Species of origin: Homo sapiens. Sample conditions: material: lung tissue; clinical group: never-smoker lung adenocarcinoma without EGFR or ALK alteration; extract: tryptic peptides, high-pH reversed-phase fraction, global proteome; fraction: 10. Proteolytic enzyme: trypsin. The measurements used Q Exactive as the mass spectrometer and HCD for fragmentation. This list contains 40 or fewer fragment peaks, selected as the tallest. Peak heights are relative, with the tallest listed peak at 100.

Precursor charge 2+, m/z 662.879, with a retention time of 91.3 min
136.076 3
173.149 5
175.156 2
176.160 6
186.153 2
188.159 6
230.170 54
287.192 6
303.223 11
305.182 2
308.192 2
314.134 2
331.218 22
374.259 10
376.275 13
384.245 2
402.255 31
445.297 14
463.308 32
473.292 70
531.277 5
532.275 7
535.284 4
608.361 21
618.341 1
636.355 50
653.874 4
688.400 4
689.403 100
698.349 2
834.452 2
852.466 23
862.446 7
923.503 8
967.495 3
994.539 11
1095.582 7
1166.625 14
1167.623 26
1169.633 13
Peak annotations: 376.275 y1, 463.308 y2, 689.403 y4, 852.466 y5, 923.503 y6, 994.539 y7, 331.218 b1, 402.255 b2, 473.292 b3, 636.355 b4, 862.446 b6, 834.452 y5-H2O, 384.245 b2-H2O, 618.341 b4-H2O, 303.223 a1, 374.259 a2, 445.297 a3, 608.361 a4, 653.874 parent-H2O++, 314.134 internal-PES, 136.076 immonium Y, 230.170 tag ion
Candidate: (tmt)-TAAYPESK(tmt) - 0.99
PTMs: a TMT 6/10/11-plex tag on the N-terminus and a TMT 6/10/11-plex tag on K8
Share of listed intensity explained: 81%
Backbone bonds with an ion: 6 of 7
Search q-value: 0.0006
Protein match: Immunoglobulin heavy constant alpha 1 (IGHA1, P01876)
Organism: Homo sapiens
Order not shown by the fragments: P5-E6